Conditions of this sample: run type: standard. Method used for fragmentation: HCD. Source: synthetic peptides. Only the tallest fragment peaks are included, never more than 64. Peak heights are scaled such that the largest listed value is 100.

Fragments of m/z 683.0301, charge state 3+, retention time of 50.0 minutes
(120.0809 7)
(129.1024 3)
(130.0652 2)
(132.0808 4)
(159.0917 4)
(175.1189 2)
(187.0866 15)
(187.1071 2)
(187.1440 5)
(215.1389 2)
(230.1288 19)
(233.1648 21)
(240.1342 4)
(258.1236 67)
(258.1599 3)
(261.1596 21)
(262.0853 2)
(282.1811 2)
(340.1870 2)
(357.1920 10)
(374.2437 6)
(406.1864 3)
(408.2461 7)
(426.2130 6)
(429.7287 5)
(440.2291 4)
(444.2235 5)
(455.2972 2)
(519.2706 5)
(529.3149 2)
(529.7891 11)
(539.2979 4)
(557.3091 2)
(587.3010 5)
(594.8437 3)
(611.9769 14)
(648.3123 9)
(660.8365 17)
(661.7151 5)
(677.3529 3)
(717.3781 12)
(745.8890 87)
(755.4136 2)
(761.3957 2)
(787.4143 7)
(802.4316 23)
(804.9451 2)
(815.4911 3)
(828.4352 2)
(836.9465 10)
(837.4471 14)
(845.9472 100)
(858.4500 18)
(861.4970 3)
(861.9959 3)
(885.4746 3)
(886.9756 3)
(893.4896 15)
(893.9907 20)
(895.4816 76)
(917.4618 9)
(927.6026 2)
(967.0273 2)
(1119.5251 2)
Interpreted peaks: y(1) +R (175.1189), y(7) (815.4911), y(7)++ (408.2461), y(9)++ +QD (529.7891), y(10)++ +D (587.3010), y(11)++ +F (660.8365), y(12)++ +L (717.3781), y(13)++ +G (745.8890), y(14)++ +L (802.4316), y(15)++ +S (845.9472), y(16)++ +V (895.4816), b(2) +AW (258.1236), b(3) +V (357.1920), b(4) +S (444.2235), b(5) +L (557.3091), y(15)-H2O++ (836.9465), y(16)-NH3++ (886.9756), b(4)-H2O (426.2130), b(5)-H2O (539.2979), a(2) (230.1288), a(5) (529.3149), p-NH3+++ (677.3529), internal-VS (187.1071), internal-LF-CO (233.1648), internal-LF (261.1596), imm F (120.0809), imm W (159.0917), y(15)-H2O++ M+1 (837.4471)
Assignment: AWVSLGLFDQDQRVLSGR
Probability: 99%
Modified residues: none | Monoisotopic mass: 2046.0647 Da | Cleavages seen: 10 of 17